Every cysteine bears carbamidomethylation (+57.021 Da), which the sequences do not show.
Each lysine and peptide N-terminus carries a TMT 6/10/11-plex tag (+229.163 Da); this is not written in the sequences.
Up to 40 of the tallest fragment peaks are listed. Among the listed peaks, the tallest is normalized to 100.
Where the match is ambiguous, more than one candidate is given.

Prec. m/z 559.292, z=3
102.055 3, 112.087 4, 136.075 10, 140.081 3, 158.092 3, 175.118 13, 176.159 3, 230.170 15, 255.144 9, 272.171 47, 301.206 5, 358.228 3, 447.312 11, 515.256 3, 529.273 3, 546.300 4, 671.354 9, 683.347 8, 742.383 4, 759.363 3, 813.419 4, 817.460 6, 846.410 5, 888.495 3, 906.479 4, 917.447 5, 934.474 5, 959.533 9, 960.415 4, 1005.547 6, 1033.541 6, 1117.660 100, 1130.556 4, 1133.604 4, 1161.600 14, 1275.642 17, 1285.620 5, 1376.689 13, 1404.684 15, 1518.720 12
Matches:
* CRPGYAVQNEPR (prob. 99%)
Explained intensity: 56%
Bonds covered: 8 of 11
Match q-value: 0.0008
What each peak is:
175.118,y1
272.171,y2
515.256,y4
742.383,y6
813.419,y7
1130.556,y10
546.300,b2
934.474,b6
1033.541,b7
1161.600,b8
1275.642,b9
1404.684,b10
158.092,y1-NH3
255.144,y2-NH3
529.273,b2-NH3
683.347,b4-NH3
846.410,b5-NH3
917.447,b6-NH3
906.479,a6
1005.547,a7
1133.604,a8
1376.689,a10
102.055,imm(E)
112.087,imm(R-NH3)
136.075,imm(Y)
230.170,intact tag

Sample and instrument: Sample species: Nematostella vectensis. Mesoglea decellularized with N-lauryl-sarcosinate and water washes; proteins solubilized in 1 M DTT at 90 °C, TCA precipitated, SP3 trypsin digestion, TMT10plex labelling pooled as TMT9plex, offline high pH RP fractionation, LC-MS/MS on Q Exactive. Experimental condition: material: decellularized mesoglea (extracellular matrix). Enzymatic digestion was performed using trypsin. Run on Q Exactive.